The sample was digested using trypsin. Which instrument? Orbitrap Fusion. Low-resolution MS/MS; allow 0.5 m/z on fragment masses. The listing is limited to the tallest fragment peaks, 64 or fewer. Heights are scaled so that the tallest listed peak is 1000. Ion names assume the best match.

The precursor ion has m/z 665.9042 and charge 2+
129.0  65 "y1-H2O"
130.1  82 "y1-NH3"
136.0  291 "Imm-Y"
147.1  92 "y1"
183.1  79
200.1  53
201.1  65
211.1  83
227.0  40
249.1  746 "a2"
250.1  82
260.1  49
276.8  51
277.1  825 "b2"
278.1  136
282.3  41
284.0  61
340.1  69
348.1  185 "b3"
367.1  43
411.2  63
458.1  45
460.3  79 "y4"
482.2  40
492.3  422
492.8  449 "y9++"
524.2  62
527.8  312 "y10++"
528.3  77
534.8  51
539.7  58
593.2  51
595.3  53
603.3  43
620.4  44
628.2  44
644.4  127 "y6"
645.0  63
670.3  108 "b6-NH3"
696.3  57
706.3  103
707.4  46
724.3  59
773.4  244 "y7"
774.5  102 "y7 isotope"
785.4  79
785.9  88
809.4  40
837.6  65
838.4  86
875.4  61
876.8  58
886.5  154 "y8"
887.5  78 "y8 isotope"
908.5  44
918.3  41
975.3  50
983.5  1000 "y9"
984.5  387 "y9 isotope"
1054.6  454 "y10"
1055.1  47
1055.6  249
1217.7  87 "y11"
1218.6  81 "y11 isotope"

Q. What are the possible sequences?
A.
1. IYAPLEALSIIK, probability 0.99

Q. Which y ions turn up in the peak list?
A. y1, y4, y6, y7, y8, y9, y10 and y11.

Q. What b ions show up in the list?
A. b2 and b3.

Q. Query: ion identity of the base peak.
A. At m/z 983.5: y9, corresponding to the last 9 residues (PLEALSIIK), charge 1+.